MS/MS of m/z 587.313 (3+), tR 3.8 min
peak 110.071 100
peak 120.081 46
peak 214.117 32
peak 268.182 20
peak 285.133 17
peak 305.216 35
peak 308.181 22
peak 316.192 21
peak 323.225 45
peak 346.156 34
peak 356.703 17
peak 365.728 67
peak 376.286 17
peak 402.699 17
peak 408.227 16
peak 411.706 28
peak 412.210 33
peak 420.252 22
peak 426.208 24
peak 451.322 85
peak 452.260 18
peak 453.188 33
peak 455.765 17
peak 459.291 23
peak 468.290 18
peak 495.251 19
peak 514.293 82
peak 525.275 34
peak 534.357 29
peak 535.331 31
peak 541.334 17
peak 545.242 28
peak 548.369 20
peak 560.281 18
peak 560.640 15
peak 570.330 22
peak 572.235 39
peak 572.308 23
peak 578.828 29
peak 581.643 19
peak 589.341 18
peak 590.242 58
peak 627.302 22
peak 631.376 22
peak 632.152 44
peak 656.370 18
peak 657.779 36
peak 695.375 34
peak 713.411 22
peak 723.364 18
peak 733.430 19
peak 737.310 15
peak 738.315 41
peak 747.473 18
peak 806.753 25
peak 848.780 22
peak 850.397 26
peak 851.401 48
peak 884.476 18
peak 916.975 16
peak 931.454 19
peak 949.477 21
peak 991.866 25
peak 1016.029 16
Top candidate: EWHHFLVVNM[Oxidation]K[TMTpro]
Certainty: 99%
Elemental formula: C76[13C]7H123N19[15N]2O19S; Theoretical neutral mass: 1758.9200 Da; Backbone bonds with an ion: 7 of 10; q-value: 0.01; Precursor neutral mass: 1758.917 Da
Matched peaks: 110.071 = imm. H, 120.081 = imm. F, 305.216 = cleaved tag, 356.703 = y3++, 451.322 = y1, 453.188 = b3, 455.765 = y5++, 534.357 = y2-CH4SO, 572.235 = b4-H2O, 581.643 = precursor-NH3+++, 590.242 = b4, 695.375 = y3-NH3, 737.310 = b5, 850.397 = b6, 931.454 = b7-H2O, 949.477 = b7

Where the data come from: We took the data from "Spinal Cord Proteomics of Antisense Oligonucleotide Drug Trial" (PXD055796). organism=Homo sapiens. The enzyme used for digestion was trypsin. Tandem mass spectra were obtained on Orbitrap Astral by means of HCD fragmentation.